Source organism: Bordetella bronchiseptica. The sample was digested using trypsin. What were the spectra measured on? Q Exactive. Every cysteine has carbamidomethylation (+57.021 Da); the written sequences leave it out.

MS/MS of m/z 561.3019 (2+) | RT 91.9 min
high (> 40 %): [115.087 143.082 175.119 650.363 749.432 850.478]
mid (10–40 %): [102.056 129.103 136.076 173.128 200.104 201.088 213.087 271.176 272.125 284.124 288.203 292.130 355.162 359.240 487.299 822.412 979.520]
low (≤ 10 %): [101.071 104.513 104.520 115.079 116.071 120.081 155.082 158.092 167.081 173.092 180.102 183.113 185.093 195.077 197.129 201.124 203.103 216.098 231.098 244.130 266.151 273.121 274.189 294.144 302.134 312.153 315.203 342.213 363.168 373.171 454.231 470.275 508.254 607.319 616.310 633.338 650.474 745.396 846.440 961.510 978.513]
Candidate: AAETVYQAIR [high, 99%]
Molecular formula: C49H80N14O16; Calculated mass: 1120.5877 Da; Error: +1.4 ppm; Explained intensity: 82%; Bond coverage: 8 of 9; Protein match: 2-methylisocitrate lyase (prpB, A0ABR4RKH4); Position in protein: 247-256; Organism: Bordetella bronchiseptica; Observed mass: 1120.589 Da; Stretches of unproven order: none
Interpreted peaks:
175.119 y(1)
288.203 y(2)
359.240 y(3)
487.299 y(4)
650.363 y(5)
749.432 y(6)
850.478 y(7)
979.520 y(8)
143.082 b(2)
272.125 b(3)
373.171 b(4)
158.092 y(1)-NH3
271.176 y(2)-NH3
342.213 y(3)-NH3
470.275 y(4)-NH3
633.338 y(5)-NH3
961.510 y(8)-H2O
355.162 b(4)-H2O
454.231 b(5)-H2O
115.087 a(2)
244.130 a(3)
173.092 AE-CO internal
173.128 TV-CO internal
183.113 TV-H2O internal
200.104 QA internal
201.088 AE internal
201.124 TV internal
203.103 ET-CO internal
213.087 ET-H2O internal
231.098 ET internal
284.124 AET-H2O internal
292.130 YQ internal
302.134 AET internal
363.168 YQA internal
101.071 Imm-Q
102.056 Imm-E
136.076 Imm-Y